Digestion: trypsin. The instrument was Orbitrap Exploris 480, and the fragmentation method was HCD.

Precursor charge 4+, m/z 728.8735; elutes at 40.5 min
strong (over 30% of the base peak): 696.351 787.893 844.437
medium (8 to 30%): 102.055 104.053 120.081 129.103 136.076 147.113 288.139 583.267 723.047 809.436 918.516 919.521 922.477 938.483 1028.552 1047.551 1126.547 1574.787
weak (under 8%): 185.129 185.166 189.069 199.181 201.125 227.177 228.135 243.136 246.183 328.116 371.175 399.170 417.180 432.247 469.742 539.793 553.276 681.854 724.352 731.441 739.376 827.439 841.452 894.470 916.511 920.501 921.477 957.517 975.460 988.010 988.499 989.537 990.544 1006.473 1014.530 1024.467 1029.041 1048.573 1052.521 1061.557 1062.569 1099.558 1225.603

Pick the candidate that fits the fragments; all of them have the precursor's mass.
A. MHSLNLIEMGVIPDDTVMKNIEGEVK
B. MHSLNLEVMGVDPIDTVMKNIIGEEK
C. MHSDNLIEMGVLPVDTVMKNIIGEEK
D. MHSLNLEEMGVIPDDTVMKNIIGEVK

It's A: MHSLNLIEMGVIPDDTVMKNIEGEVK. b and y ions matched: 20 for A, 4 for B, 2 for C and 5 for D.

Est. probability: 99%
Identified fragments: y14++ (787.893); b6+ (696.351); y15++ (844.437); y1-H2O+ (129.103); imm M (104.053); b8+ (938.483); y17++ (922.477); b7+ (809.436); y14+ (1574.787); b5+ (583.267); b10+ (1126.547); y1+ (147.113); int. MGV (288.139); imm E (102.055); y9+ (1047.551); int. LI (227.177); y12++ (681.854); int. LI-CO (199.181); y4+ (432.247); y8+ (916.511); y13++ (739.376); y19++ (1052.521); int. SL (201.125); y2+ (246.183); b11+ (1225.603); b8++ (469.742); int. PDD (328.116); int. EMGV (417.180); y18++ (988.010); int. LN (228.135); int. MG (189.069); int. IE (243.136)